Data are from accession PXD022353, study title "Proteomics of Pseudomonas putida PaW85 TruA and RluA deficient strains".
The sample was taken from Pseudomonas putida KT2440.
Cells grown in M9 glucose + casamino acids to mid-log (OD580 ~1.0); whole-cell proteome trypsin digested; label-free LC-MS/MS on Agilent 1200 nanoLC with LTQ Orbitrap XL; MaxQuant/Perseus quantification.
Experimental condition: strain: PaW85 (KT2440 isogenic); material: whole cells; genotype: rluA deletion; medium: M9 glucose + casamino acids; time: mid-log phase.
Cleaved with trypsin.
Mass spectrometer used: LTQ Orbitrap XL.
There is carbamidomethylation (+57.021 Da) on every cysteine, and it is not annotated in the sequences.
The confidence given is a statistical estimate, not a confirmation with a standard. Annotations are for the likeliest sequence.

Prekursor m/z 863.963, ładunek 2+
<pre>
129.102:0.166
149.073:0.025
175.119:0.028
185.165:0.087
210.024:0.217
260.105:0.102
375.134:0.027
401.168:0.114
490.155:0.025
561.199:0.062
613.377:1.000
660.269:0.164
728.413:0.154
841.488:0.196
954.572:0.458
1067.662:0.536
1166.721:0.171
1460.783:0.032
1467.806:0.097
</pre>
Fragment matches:
613.377 y5
728.413 y6 +D
841.488 y7 +L
954.572 y8 +I
1067.662 y9 +I
1166.721 y10 +V
1467.806 y13 +DDA
260.105 b2 +MQ
375.134 b3 +D
490.155 b4 +D
561.199 b5 +A
660.269 b6 +V
129.102 y1-H2O
401.168 DDAV internal
Top hit: MQDDAVIILDPVNRK, probability 0.99
Modified residues: none; Theoretical neutral mass: 1725.9084 Da; Backbone bonds with an ion: 9 of 14; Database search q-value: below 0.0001; Protein: Aspartate-semialdehyde dehydrogenase (asd, Q88LE4); Organism: Pseudomonas putida; Precursor neutral mass: 1725.911 Da